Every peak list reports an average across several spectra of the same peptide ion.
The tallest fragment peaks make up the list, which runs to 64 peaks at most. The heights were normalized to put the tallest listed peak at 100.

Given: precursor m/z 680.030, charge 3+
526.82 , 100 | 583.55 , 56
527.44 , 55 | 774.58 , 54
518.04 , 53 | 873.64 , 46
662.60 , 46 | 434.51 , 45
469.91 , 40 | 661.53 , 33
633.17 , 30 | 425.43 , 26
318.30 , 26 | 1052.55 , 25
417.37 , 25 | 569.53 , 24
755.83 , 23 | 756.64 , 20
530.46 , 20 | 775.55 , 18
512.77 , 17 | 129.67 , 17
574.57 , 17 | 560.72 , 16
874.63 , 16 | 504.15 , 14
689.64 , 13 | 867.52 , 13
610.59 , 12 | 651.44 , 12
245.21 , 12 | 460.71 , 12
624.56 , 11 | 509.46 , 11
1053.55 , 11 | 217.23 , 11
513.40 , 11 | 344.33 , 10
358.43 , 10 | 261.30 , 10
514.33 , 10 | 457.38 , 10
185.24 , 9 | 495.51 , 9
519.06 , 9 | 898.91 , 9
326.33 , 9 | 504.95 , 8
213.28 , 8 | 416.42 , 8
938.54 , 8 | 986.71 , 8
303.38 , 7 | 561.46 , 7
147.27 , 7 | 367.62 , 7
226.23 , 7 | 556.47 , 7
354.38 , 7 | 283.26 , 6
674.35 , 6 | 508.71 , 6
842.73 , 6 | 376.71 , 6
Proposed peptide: ELRDHTDANIVIMLVGNK 99%
Molecular formula: C87H148N26O28S
Monoisotopic mass: 2037.0677 Da
Cleavages seen: 14 of 17
Order not shown by the fragments: E1-L2, R3-H5
Fragment annotation: {"147.27": "y1", "226.23": "b2-NH3", "261.30": "y2", "318.30": "y3", "326.33": "b5++", "376.71": "b6++", "417.37": "y4", "434.51": "b7++", "469.91": "b8++", "513.40": "y5-NH3", "518.04": "b9-H2O++", "526.82": "b9++", "530.46": "y5", "574.57": "b10-H2O++ or b15+++", "583.55": "b10++", "633.17": "b11++", "651.44": "b5", "661.53": "y6", "674.35": "parent-H2O+++", "689.64": "b12++", "774.58": "y7", "775.55": "y7 iso1", "867.52": "b7", "873.64": "y8", "874.63": "y8 iso1", "898.91": "y16++", "938.54": "b8", "986.71": "y9", "1052.55": "b9", "1053.55": "b9 iso1"}

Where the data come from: The sample is from Zea mays. Fragmentation used: HCD. Fragment m/z values are accurate only to about 0.5.